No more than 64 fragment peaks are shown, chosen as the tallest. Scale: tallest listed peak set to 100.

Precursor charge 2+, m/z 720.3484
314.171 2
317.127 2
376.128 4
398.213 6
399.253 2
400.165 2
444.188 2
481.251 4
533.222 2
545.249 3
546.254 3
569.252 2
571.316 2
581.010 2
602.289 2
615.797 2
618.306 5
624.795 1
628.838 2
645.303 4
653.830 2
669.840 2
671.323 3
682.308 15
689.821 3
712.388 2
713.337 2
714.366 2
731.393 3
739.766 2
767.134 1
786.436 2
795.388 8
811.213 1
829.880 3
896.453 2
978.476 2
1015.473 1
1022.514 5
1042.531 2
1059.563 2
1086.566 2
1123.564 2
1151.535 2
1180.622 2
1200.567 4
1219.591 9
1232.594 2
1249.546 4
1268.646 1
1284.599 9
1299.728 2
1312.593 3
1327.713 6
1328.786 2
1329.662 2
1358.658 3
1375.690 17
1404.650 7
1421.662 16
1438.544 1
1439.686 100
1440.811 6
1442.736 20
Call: GVC[Carbamidomethyl]TNIIHM[Oxidation]HNK (0.90)
Mods: carbamidomethylation on C3 and oxidation on M9 | Calculated monoisotopic mass: 1438.6809 Da | Precursor error: +0.9 ppm | Taxon: Mus musculus | Neutral mass: 1438.682 Da | Termini: one end was not made by the enzyme | Residues the ladder does not order: G1-C3, N5-I6, H10-K12
Fragment annotation: 1439.686 = p; 682.308 = y(5); 1219.591 = y(10)-CH4SO; 795.388 = y(6); 398.213 = y(3); 618.306 = y(5)-CH4SO; 1022.514 = y(8); 645.303 = b(6); 481.251 = y(4)-CH4SO; 545.249 = y(4); 731.393 = y(6)-CH4SO; 1059.563 = y(9)-CH4SO; 1123.564 = y(9); 317.127 = b(3); 978.476 = b(9)-CH4SO; 400.165 = b(4)-H2O

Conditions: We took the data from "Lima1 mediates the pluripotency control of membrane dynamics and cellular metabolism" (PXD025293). Organism of origin: Mus musculus. The sample: treatment: proximity-dependent biotinylation of Lima1 interactors; extract: anti-biotin antibody enrichment of biotinylated peptides. Proteolysis: trypsin. Mass spectrometer used: timsTOF Pro. Fragment peaks have been charge-reduced to 1+ wherever their charge could be determined.